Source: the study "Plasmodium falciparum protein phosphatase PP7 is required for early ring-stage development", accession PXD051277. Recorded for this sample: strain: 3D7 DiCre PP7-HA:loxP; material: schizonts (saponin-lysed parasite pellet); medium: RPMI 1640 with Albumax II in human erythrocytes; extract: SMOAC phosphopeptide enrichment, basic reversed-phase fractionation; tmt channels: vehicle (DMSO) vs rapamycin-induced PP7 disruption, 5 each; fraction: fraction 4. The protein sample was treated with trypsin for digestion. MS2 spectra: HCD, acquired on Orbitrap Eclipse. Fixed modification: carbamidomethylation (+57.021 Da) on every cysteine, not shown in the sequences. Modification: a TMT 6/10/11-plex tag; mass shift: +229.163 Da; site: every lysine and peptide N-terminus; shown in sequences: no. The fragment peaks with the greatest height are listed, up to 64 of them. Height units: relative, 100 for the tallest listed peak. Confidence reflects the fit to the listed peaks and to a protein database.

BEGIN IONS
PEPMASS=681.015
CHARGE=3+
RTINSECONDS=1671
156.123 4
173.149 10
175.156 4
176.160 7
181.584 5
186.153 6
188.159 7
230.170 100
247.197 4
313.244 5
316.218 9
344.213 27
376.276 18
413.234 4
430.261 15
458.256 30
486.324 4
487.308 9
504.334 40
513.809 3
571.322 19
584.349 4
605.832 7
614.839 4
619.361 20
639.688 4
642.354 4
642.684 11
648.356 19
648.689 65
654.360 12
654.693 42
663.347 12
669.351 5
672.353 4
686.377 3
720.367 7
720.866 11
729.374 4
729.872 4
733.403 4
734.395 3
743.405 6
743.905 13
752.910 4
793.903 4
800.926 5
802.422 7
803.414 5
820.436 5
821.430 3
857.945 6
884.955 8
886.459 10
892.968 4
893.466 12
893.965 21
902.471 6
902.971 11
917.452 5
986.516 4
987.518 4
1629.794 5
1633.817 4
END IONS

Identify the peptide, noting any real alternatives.
  NNPNKDS(+79.97)NDQK (near certain, 99%)

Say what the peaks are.
230.170 is whole tag | 316.218 is a1 | 344.213 is b1 | 376.276 is y1 | 430.261 is a2 | 458.256 is b2 | 486.324 is y2-18 | 487.308 is y2-17 | 504.334 is y2 | 513.809 is b5^2+ | 571.322 is b6^2+ | 605.832 is b7-98^2+ | 619.361 is y3 | 648.356 is p-98^3+ | 669.351 is b4 | 720.367 is b9-98^2+ | 720.866 is b9-98^2+ isotope | 733.403 is y4 | 743.405 is y9-98^2+ | 802.422 is y5-98 | 917.452 is y6-98

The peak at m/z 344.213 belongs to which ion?
m/z 344.213 = b1; the first residue (N), charge 1+.